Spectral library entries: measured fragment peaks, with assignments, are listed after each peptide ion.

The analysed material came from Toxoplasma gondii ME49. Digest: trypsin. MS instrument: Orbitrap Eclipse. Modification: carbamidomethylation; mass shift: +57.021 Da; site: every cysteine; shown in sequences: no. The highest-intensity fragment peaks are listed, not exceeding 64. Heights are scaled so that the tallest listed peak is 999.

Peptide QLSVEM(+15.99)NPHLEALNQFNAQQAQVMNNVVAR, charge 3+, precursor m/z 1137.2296
120.080;141[immonium F] 129.065;102 175.119;309[y1] 181.498;171 197.128;222 200.103;140[internal-AQ] 214.155;410[a2] 235.119;96[internal-PH]
242.150;216[b2] 243.109;107[internal-NQ] 246.157;299[y2] 311.135;127 311.174;128[b3-H2O] 328.162;139[internal-AQQ] 329.181;135[b3] 333.157;84[internal-FNA]
345.225;232[y3] 365.221;118 392.232;82 444.295;112[y4] 459.201;107[internal-VMNN] 548.284;103[internal-PHLEA] 558.341;110[y5] 638.807;86[b11-H2O^2+]
672.382;325[y6] 674.826;139 788.380;90[b14-NH3^2+] 803.421;789[y7] 805.411;152 902.490;616[y8] 1012.545;80 1013.522;129[y9-NH3]
1018.469;121 1030.549;725[y9] 1035.475;80 1053.477;84 1073.528;81 1084.560;109[y10-NH3] 1101.585;999[y10] 1103.576;182
1147.534;80 1148.532;107[b10-NH3] 1165.568;110[b10] 1212.618;268[y11-NH3] 1229.648;603[y11] 1277.578;115[b11-NH3] 1288.660;81 1323.643;97
1340.675;171[y12-NH3] 1348.635;131 1357.702;368[y12] 1412.734;78 1428.741;219[y13] 1429.741;289[y13 13C] 1461.720;94[b13-NH3] 1478.761;85
1511.724;81 1526.742;83 1542.782;250[y14] 1543.787;334[y14 13C] 1544.769;137 1576.764;87 1689.848;105[y15] 1690.856;188[y15 13C]
Reliability: 0.99

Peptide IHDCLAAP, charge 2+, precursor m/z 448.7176
84.044;60 84.080;95 86.096;400[immonium L/I] 101.071;78 102.055;42 110.071;211[immonium H] 116.070;999[y1] 120.081;337
129.066;38 129.102;126 130.086;33 136.075;135 147.113;71 158.091;46 175.119;189 183.149;33
185.127;32[internal-LA] 186.087;97 187.108;178[y2] 211.144;30 216.097;33 221.102;34 229.129;42 234.124;57
242.093;62 244.165;40 246.128;38[internal-CL-CO] 251.150;163[b2] 251.617;39 253.093;71[internal-HD] 262.152;33 265.160;44
274.121;33[internal-CL] 276.064;32[internal-DC] 303.213;33 306.152;86 350.224;30 366.177;68[b3] 413.122;52[internal-HDC] 430.267;121
435.194;30 457.258;48 498.213;56[a4] 502.223;45 503.331;47 526.208;249[b4] 529.309;161 548.283;66
597.247;126 611.294;57[a5] 637.332;31 639.293;157[b5] 640.403;67 654.335;37 665.311;38 666.385;44
668.282;120 682.339;59[a6] 694.343;49 700.370;35 710.329;173[b6] 753.375;37[a7] 757.416;41 781.370;61[b7]
Reliability: 0.99

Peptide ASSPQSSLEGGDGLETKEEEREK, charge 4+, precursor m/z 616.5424
129.102;91[y1-H2O] 131.081;61[a2] 141.102;68 169.097;123 175.119;77 197.129;70 215.139;145 226.119;113[internal-PQ]
228.100;96[b3-H2O] 240.134;71 295.139;94[internal-SPQ-H2O] 301.672;64 313.150;115[internal-SPQ] 341.220;66 355.168;62 382.173;89
390.244;76 460.251;96 507.249;67[y13^3+] 521.766;65 522.265;671 540.244;61[b6-H2O] 561.306;63[y4] 563.263;91
564.723;93 564.929;95 573.340;75 574.338;106 580.282;62[y9-H2O^2+] 589.285;82[y9^2+] 609.264;86 645.829;74[y10^2+]
674.342;484[y11^2+] 690.345;84[y5] 724.834;71 728.344;76 731.856;159[y12^2+] 734.351;82 740.026;179[y20^3+] 760.370;124[y13^2+]
779.475;71 779.879;138[y14-H2O^2+] 780.360;87[y14-NH3^2+] 788.713;80 788.878;999[y14^2+] 789.030;66 803.375;63 804.402;107
805.394;93 819.387;135[y6] 844.396;396[y15-H2O^2+] 853.399;638[y15^2+] 874.428;118 875.426;232 909.944;142[y16^2+] 945.466;81
946.464;177 953.957;83 990.473;111 996.977;130[y18^2+] 1043.517;201 1048.533;224[y8] 1049.512;75 1177.570;82[y9]
Reliability: 0.99